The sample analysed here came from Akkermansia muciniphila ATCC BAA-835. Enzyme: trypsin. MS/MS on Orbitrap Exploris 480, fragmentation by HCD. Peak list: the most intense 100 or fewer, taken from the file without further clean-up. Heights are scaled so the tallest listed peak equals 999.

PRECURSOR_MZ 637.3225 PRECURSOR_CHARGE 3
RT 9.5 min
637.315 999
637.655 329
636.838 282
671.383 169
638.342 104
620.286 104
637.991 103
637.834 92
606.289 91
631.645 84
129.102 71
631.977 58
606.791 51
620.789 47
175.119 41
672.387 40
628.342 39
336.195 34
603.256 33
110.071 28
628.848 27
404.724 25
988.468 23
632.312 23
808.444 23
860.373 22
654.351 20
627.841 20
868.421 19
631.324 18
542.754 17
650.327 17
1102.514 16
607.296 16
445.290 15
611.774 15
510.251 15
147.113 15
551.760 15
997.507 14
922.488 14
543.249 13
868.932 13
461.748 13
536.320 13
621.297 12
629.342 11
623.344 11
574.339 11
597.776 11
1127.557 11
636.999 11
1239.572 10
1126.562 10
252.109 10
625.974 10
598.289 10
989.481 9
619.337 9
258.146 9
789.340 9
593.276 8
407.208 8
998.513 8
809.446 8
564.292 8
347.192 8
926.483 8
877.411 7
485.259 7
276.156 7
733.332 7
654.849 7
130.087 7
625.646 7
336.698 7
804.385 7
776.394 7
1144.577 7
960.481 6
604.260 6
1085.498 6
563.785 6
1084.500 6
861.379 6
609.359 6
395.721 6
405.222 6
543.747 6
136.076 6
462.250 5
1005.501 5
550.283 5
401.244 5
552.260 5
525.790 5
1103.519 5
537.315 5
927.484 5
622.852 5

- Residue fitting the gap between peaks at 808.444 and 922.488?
  A difference of 114.044 is observed; it matches asparagine (N), residue mass 114.043.

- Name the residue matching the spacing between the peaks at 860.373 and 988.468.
  The peaks are 128.095 apart, matching lysine (K) with residue mass 128.095.

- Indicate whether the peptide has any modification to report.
  None to report.

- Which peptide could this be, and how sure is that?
  #1 AMREDWAKNHPEAAKR - very high, 99%

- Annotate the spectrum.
  - immonium H, 110.071
- y1, 175.119
- internal NH, 252.109
- y6²⁺, 336.195
- y6²⁺ iso1, 336.698
- y7-H2O²⁺, 395.721
- y7²⁺, 404.724
- y7²⁺ iso1, 405.222
- y4, 445.290
- y8²⁺, 461.748
- y8²⁺ iso1, 462.250
- y9²⁺, 525.790
- b9-H2O²⁺, 542.754
- b9-NH3²⁺, 543.249
- b9-NH3²⁺ iso1, 543.747
- b9²⁺, 551.760
- b9²⁺ iso1, 552.260
- y5, 574.339
- b5, 603.256
- b5 iso1, 604.260
- b10-NH3²⁺, 611.774
- b10²⁺, 620.286
- b10²⁺ iso1, 620.789
- prec-H2O³⁺, 631.324
- prec-NH3³⁺, 631.645
- prec-NH3³⁺ iso1, 631.977
- prec-NH3³⁺ iso2, 632.312
- y11²⁺, 654.351
- y11²⁺ iso1, 654.849
- y6, 671.383
- y6 iso1, 672.387
- b12²⁺, 733.332
- y13²⁺, 776.394
- b6, 789.340
- b14²⁺, 804.385
- y7, 808.444
- y7 iso1, 809.446
- b7, 860.373
- b7 iso1, 861.379
- b15²⁺, 868.421
- y8, 922.488
- b8, 988.468
- b9-H2O, 1084.500
- b9-NH3, 1085.498
- b9, 1102.514
- b9 iso1, 1103.519
- b10, 1239.572
Probable co-eluting peptide: RYSKDLYAEK/2 at m/z 636.83, with y1 147.113, y2 276.156, y3 347.192, y5 623.344, b5 650.327, b8 997.507, b9 1126.562